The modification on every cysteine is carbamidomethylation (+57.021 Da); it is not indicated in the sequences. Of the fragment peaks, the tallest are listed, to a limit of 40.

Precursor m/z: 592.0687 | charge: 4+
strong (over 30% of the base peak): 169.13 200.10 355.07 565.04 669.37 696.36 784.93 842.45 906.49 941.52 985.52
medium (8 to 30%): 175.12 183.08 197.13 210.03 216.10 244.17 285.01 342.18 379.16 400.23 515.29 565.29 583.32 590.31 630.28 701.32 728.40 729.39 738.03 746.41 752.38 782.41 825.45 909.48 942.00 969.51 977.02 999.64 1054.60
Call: AQPVSAGSVSSEHEKKQVEVLR [strong, 90%]
PTMs: none
Calculated monoisotopic mass: 2364.2397 Da
Share of listed intensity explained: 28%
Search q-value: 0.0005
Residues whose order the peaks leave open: A1-Q2, P3-V4, G7-V9, S10-E14, K15-L21
Annotation:
| m/z | ion |
|---|---|
| 175.12 | y1+ |
| 999.64 | y8+ |
| 784.93 | y13++ |
| 906.49 | y16++ |
| 942.00 | y17++ |
| 985.52 | y18++ |
| 200.10 | b2+ |
| 825.45 | y14-H2O++ |
| 977.02 | y18-NH3++ |
| 183.08 | b2-NH3+ |
| 216.10 | int. SAG |

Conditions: Protein digestion was performed with trypsin. Note that the data were acquired on Q Exactive HF with HCD fragmentation.